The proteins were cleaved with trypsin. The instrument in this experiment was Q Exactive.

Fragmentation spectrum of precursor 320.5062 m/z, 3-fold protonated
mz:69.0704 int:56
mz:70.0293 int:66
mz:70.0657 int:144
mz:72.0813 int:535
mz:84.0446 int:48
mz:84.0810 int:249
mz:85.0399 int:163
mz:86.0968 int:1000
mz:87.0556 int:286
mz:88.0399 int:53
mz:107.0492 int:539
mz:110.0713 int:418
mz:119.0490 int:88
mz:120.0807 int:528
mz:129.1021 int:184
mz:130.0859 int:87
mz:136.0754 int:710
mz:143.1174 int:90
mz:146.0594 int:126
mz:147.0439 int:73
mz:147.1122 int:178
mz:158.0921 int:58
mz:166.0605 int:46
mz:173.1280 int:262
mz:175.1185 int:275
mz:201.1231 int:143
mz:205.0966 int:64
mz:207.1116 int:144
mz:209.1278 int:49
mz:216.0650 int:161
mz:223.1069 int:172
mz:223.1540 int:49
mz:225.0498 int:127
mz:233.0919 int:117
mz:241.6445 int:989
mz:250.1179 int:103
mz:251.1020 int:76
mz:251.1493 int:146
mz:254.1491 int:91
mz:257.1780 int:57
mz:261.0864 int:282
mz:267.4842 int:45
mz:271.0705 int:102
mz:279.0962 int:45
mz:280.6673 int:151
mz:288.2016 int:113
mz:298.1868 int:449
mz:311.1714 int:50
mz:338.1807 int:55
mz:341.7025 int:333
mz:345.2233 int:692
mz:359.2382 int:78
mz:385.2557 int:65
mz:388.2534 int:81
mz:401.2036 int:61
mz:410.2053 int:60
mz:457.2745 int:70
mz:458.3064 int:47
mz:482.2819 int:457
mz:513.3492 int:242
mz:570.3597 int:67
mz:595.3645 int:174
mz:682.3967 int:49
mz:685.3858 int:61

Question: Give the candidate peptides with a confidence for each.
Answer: NYSLHGLR, probability 0.99

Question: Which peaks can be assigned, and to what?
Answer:
imm. L/I	86.10
a1+	87.06
imm. H	110.07
imm. Y	136.08
y1-NH3+	158.09
SL-CO internal	173.13
y1+	175.12
SL internal	201.12
YS-CO internal	223.11
LH-CO internal	223.15
YS-H2O internal	233.09
y4++	241.64
a2+	250.12
YS internal	251.10
LH internal	251.15
b2-NH3+	261.09
y2+	288.20
y5++	298.19
SLH internal	338.18
y6++	341.70
y3+	345.22
y4+	482.28
y5+	595.36
y6+	682.40

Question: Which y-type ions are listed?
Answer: y1, y2, y3, y4, y5 and y6.